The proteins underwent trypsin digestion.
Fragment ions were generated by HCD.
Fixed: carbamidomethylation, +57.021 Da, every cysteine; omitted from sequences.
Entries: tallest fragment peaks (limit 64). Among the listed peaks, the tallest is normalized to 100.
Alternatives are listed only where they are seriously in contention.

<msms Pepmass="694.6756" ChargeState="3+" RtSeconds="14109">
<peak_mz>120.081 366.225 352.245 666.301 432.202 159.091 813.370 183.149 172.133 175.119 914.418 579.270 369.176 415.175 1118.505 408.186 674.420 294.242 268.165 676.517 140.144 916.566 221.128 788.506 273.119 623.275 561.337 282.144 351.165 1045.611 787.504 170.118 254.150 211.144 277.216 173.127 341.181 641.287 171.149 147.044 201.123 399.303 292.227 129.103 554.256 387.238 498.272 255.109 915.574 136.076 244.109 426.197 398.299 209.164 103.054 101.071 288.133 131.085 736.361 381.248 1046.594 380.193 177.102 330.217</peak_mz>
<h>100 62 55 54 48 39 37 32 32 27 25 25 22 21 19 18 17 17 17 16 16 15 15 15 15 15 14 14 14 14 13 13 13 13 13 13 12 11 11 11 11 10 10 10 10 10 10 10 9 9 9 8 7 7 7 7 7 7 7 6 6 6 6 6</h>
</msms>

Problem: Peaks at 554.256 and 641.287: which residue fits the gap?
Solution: The match is serine (S): gap 87.031, residue mass 87.032.

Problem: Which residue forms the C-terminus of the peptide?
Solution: Arginine, symbol R.

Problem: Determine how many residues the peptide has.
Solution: It has 19 residues.

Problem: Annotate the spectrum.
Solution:
101.071  imm. Q
120.081  imm. F
173.127  int(LS-28)
175.119  y1
183.149  int(LP-28)
201.123  int(LS)
211.144  int(LP)
254.150  a3
255.109  int(SGQ-18)
268.165  int(PLG)
273.119  int(SGQ)
282.144  b3
341.181  a4
351.165  b4-18
369.176  b4
381.248  int(LPLG)
408.186  b5-18
415.175  y3-17
426.197  b5
432.202  y3
554.256  b6
579.270  y4
623.275  b7-18
641.287  b7
666.301  y5
736.361  b8-18
813.370  y6
914.418  y7
1118.505  y9

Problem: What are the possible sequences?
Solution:
* [-17.0265]-QGLSGQSLPLGFTFSFPCR [99%]